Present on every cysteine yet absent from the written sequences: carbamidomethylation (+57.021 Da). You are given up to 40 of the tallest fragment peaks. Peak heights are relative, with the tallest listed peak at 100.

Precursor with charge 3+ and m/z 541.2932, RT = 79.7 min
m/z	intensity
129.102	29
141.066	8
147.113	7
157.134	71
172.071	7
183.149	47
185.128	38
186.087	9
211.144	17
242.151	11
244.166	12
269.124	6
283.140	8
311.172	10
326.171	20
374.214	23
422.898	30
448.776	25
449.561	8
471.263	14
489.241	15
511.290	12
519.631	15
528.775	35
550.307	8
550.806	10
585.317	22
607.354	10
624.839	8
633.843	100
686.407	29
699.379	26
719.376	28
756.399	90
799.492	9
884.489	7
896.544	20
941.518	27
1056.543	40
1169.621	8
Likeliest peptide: ALGNPIDGKGPIDAAGR
Match probability: 0.99
Modified residues: none
Calculated monoisotopic mass: 1620.8584 Da
Precursor error: -0.4 ppm
Explained intensity: 72%
Cleavages seen: 11 of 16
Annotated peaks:
| m/z | ion |
|---|---|
| 157.13 | a2 |
| 172.07 | internal-GN |
| 183.15 | internal-PI-CO |
| 185.13 | b2 |
| 211.14 | internal-PI |
| 242.15 | b3 |
| 269.12 | internal-GNP |
| 326.17 | internal-PID |
| 374.21 | y4 |
| 471.26 | y10 2+ |
| 489.24 | y5 |
| 511.29 | internal-PIDGK |
| 528.78 | y11 2+ |
| 585.32 | y12 2+ |
| 633.84 | y13 2+ |
| 699.38 | y7 |
| 719.38 | y15 2+ |
| 756.40 | y8 |
| 884.49 | y9 |
| 941.52 | y10 |
| 1056.54 | y11 |
| 1169.62 | y12 |

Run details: Species of origin: Saccharomyces cerevisiae. Mitochondria solubilised in digitonin for blue-native PAGE slices, or in Laemmli buffer for SDS-PAGE sections; in-gel tryptic digestion; nano-LC C18 reversed phase; Orbitrap Exploris 480, positive mode, data-dependent HCD MS/MS, label-free. Experimental condition: material: mitochondria. Protein digestion was performed with trypsin. Instrument: Orbitrap Exploris 480.